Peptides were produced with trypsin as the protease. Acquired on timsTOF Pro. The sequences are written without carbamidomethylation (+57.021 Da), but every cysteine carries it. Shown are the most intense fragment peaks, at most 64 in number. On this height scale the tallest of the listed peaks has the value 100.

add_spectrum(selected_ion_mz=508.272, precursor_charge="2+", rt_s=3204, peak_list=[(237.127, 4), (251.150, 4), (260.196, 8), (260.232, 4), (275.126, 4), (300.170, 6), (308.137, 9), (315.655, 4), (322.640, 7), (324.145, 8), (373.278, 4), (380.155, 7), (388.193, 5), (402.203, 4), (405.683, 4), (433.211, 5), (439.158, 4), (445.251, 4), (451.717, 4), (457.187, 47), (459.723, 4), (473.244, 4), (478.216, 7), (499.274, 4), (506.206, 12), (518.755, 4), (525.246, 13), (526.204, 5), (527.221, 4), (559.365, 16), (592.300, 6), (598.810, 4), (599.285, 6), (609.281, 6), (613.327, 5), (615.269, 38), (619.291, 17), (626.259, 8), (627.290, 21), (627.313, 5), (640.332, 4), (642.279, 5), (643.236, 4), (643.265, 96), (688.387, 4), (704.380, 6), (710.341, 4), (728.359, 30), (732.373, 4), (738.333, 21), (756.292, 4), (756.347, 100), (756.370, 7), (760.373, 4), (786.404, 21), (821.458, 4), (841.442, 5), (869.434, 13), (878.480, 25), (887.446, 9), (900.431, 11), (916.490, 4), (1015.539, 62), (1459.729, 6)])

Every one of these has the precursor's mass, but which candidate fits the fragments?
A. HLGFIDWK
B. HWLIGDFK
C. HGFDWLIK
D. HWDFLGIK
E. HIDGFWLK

Option C.

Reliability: very strong, 99%
Annotation: 756.35 is b6 | 643.27 is b5 | 1015.54 is precursor | 457.19 is b4 | 615.27 is a5 | 728.36 is a6 | 878.48 is y7 | 738.33 is b6-H2O | 559.37 is y4 | 869.43 is b7 | 506.21 is int. GFDW | 324.15 is b3-H2O | 260.20 is y2 | 300.17 is int. WL | 841.44 is a7 | 821.46 is y6 | 499.27 is precursor-H2O^2 | 373.28 is y3